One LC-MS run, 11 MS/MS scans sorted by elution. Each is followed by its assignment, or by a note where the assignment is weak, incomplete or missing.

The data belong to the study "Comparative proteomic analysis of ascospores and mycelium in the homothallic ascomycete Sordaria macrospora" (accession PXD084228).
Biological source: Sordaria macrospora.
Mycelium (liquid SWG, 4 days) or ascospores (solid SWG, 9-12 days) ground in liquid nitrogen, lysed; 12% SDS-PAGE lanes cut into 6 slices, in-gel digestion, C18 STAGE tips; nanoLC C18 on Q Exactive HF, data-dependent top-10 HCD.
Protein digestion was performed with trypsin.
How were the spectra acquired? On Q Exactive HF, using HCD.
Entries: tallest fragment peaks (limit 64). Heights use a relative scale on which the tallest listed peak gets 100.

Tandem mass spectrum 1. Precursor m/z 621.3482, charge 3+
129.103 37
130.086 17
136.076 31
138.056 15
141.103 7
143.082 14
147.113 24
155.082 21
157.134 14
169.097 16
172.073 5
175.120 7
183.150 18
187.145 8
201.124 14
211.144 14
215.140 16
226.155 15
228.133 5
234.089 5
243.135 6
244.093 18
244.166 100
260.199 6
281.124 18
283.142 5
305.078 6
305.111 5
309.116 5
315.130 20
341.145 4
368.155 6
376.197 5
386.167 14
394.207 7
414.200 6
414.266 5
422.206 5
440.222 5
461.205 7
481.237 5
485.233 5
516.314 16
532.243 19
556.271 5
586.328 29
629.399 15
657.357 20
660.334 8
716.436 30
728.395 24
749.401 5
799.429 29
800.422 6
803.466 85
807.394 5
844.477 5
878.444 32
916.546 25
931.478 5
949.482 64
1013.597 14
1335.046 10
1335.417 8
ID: none found

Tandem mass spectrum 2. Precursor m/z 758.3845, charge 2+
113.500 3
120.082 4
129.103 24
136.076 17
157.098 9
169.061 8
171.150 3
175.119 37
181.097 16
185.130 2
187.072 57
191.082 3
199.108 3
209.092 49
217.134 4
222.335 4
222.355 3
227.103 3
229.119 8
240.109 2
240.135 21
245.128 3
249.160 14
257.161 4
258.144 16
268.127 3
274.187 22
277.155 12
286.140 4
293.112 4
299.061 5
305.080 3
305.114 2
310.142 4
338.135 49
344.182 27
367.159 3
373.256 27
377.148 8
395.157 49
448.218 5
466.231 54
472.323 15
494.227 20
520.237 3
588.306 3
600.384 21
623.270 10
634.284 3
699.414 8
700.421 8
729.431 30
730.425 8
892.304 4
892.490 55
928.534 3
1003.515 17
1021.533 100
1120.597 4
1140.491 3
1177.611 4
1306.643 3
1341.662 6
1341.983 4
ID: unassigned

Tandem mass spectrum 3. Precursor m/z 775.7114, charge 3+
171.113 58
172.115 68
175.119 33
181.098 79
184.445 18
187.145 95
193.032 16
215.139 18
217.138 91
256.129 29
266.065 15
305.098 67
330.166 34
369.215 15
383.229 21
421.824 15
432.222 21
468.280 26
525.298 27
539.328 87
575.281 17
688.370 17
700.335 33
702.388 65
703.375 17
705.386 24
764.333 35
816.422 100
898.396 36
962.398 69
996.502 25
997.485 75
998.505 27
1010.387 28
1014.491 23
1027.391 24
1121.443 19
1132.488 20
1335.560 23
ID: not identified

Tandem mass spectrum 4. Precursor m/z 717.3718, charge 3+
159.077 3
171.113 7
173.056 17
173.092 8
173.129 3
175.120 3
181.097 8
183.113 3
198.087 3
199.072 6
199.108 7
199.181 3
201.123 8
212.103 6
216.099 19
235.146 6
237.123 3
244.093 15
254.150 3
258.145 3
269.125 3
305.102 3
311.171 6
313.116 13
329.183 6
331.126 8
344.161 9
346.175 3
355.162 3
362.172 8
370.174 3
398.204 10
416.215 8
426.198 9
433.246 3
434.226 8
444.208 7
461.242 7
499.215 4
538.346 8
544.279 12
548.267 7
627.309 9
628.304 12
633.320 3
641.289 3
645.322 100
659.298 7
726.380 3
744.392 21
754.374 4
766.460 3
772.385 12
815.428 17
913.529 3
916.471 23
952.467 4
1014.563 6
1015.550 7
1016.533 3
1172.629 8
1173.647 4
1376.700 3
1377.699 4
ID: not identified

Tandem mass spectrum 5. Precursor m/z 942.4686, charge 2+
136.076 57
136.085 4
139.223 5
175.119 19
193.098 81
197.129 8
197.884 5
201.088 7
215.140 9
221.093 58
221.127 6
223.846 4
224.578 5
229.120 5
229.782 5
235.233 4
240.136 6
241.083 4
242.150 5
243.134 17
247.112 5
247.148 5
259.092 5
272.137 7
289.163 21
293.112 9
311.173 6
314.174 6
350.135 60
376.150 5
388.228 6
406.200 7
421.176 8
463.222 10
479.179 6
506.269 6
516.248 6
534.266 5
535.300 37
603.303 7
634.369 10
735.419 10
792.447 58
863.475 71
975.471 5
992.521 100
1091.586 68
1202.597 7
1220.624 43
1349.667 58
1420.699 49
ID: unidentified

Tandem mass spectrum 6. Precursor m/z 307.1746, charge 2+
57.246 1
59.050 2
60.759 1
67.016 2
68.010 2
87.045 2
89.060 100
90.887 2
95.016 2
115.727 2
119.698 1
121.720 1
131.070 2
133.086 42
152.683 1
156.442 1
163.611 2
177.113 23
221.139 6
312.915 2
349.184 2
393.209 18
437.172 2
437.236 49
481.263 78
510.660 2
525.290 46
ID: not identified

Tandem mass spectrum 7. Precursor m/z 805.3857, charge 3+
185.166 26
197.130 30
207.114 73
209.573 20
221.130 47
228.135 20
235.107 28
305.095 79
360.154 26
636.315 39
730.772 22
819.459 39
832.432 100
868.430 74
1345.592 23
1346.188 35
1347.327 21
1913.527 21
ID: no peptide assigned

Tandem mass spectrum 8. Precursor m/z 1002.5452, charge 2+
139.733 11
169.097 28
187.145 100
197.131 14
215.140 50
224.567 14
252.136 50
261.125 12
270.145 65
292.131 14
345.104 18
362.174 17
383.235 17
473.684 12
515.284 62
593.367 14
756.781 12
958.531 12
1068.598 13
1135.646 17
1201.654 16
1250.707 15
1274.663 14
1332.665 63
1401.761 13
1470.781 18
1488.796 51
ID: not identified

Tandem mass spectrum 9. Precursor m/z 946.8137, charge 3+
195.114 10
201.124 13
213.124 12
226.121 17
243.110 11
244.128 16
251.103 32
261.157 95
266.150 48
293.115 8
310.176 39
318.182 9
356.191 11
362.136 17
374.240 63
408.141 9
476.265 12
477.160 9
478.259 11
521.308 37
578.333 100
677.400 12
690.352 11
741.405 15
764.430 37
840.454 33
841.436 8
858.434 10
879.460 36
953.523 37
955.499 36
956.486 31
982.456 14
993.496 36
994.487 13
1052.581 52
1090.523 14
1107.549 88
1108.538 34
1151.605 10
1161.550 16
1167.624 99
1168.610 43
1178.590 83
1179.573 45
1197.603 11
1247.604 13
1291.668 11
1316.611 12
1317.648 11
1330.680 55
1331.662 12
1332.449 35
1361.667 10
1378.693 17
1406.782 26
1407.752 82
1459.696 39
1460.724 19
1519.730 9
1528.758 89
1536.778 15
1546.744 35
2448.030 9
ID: no reliable match

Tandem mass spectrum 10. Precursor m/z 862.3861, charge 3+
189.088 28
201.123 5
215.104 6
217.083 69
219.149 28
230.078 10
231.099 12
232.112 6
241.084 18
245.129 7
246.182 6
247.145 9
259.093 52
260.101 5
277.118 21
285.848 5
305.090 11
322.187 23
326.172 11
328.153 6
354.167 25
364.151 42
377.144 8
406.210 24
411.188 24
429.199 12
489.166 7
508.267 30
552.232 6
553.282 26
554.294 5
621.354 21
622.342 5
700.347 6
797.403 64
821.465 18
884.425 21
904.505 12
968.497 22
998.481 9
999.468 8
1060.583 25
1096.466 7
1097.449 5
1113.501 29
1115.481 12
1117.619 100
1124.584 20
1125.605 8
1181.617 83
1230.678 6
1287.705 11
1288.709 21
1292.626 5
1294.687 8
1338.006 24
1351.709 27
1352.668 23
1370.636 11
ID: unknown

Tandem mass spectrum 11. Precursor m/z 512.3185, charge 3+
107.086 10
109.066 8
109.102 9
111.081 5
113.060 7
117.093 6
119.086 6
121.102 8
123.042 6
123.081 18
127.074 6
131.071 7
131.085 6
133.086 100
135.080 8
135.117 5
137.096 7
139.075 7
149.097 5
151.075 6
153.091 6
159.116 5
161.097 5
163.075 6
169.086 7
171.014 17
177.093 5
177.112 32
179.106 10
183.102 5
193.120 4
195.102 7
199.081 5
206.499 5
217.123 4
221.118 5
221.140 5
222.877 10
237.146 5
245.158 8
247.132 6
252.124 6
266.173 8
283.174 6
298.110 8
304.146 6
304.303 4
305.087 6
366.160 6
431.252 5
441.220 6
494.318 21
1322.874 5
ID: no confident match